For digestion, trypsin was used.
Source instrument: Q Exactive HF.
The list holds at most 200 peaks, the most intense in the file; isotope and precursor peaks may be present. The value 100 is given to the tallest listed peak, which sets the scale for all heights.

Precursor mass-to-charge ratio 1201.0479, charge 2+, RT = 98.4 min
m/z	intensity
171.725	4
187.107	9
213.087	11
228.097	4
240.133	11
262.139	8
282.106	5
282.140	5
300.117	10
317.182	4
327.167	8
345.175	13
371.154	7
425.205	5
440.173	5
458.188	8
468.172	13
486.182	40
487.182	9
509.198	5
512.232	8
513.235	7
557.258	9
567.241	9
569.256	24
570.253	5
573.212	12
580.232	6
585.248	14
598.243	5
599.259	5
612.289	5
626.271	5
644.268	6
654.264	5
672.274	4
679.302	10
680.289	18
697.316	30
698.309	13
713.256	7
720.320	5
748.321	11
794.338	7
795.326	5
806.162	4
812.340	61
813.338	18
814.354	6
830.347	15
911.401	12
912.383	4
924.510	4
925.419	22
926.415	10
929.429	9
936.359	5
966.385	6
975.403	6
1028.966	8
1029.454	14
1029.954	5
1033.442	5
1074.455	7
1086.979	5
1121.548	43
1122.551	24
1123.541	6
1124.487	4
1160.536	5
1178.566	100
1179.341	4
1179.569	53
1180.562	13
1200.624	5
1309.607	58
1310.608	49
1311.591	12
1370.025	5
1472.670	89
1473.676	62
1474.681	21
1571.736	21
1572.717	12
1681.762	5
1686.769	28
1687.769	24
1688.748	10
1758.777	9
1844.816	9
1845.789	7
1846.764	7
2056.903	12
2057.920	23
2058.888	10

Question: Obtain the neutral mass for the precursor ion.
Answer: It comes to 2400.081 Da, via (m/z − 1.00728) × 2.

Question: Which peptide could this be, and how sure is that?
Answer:
1. VSASPDSADVYMGPVIDQGSYDK: near certain

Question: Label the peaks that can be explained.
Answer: [(187.11, "b2"), (213.09, "internal-PD"), (240.13, "b3-H2O"), (262.14, "y2"), (282.11, "internal-SPD-H2O"), (300.12, "internal-SPD"), (317.18, "a4"), (327.17, "b4-H2O"), (345.18, "b4"), (371.15, "internal-ASPD"), (425.21, "y3"), (486.18, "internal-PDSAD"), (487.18, "internal-PDSAD iso1"), (512.23, "y4"), (557.26, "b6"), (569.26, "y5"), (585.25, "internal-PDSADV"), (626.27, "b7-H2O"), (679.30, "y6-H2O"), (680.29, "y6-NH3"), (697.32, "y6"), (794.34, "y7-H2O"), (795.33, "y7-NH3"), (812.34, "y7"), (813.34, "y7 iso1"), (830.35, "b9"), (911.40, "b10-H2O"), (925.42, "y8"), (926.42, "y8 iso1"), (929.43, "b10"), (1028.97, "y19^2"), (1074.46, "b11-H2O"), (1121.55, "y10"), (1122.55, "y10 iso1"), (1160.54, "y11-H2O"), (1178.57, "y11"), (1179.57, "y11 iso1"), (1180.56, "y11 iso2"), (1309.61, "y12"), (1310.61, "y12 iso1"), (1472.67, "y13"), (1473.68, "y13 iso1"), (1474.68, "y13 iso2"), (1571.74, "y14"), (1686.77, "y15"), (1687.77, "y15 iso1"), (1844.82, "y17"), (2056.90, "y19"), (2057.92, "y19 iso1")]

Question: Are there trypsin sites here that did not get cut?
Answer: The peptide contains none.